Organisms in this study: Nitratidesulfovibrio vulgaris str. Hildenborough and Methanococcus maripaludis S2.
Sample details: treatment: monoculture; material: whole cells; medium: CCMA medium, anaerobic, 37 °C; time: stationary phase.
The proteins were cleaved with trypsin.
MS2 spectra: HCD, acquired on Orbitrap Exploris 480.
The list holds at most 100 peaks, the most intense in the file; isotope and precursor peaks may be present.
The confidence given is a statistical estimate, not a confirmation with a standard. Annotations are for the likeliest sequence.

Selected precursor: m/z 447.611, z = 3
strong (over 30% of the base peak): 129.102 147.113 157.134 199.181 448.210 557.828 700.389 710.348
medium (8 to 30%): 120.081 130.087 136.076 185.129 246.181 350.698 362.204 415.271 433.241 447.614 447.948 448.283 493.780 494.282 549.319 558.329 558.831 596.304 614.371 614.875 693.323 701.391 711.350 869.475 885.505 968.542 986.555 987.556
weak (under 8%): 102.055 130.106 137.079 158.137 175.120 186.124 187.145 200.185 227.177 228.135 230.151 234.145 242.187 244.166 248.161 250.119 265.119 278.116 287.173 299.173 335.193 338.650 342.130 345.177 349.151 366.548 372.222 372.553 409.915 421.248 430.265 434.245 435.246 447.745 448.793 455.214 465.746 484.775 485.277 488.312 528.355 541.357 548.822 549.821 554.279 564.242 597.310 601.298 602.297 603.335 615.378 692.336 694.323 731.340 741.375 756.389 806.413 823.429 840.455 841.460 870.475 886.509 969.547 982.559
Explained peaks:
y1: 147.113
y2: 246.181
y4: 488.312
y5: 603.335
y6: 700.389
y6 2+: 350.698
y8: 885.505
y9: 986.555
y9 2+: 493.780
y10 2+: 557.828
y10 3+: 372.222
y11 2+: 614.371
y11 3+: 409.915
b2: 227.177
b9: 982.559
y1-H2O: 129.102
y1-NH3: 130.087
y9-H2O: 968.542
y9-H2O 2+: 484.775
y10-H2O 2+: 548.822
y10-NH3 2+: 549.319
a2: 199.181
precursor 3+: 447.614
int(KTG): 287.173
int(PDE): 342.130
int(KTGK): 415.271
int(PDEI): 455.214
int(PDEIV): 554.279
immonium E: 102.055
y1-H2O isotope: 130.106
a2 isotope: 200.185
y10 3+ isotope: 372.553
precursor 3+ isotope: 447.948
y9-H2O 2+ isotope: 485.277
y9 2+ isotope: 494.282
y10-NH3 2+ isotope: 549.821
y10 2+ isotope: 558.329
y10 2+ 2nd isotope: 558.831
y11 2+ isotope: 614.875
y11 2+ 2nd isotope: 615.378
y6 isotope: 701.391
y8 isotope: 886.509
y9-H2O isotope: 969.547
y9 isotope: 987.556
Leading candidate: IIKTGKPDEIVK
Match confidence: 99%
Modifications: none | Elemental formula: C61H109N15O18 | Matched intensity: 49% | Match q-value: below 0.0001 | Observed mass: 1339.811 Da
Probably mixed in: ALNYANTK [z=2] - b2 185.129, y2 248.161, b3 299.173, y3 362.204, y4 433.241, y5 596.304, y6 710.348, y7 823.429